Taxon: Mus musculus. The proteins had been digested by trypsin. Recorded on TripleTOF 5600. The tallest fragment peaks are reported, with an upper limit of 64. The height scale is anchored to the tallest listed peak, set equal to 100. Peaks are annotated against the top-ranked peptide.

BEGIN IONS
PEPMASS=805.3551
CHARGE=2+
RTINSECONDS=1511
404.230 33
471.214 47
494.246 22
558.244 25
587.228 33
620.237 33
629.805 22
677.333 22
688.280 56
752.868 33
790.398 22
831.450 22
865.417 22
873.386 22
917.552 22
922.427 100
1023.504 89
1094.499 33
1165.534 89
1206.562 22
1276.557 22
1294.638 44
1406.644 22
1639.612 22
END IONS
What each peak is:
- 865.417: y(8)
- 922.427: y(9)
- 1094.499: y(11)
- 1165.534: y(12)
- 587.228: b(6)
- 688.280: b(7)
Candidates, best first: {"DAEEAATGEC(+57.02)TATVGK": "probable"}
PTMs: carbamidomethylation on C10
Calculated mass: 1608.6937 Da
Error: +1.2 ppm
Share of listed intensity explained: 38%
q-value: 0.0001
Species: Mus musculus
Observed mass: 1608.696 Da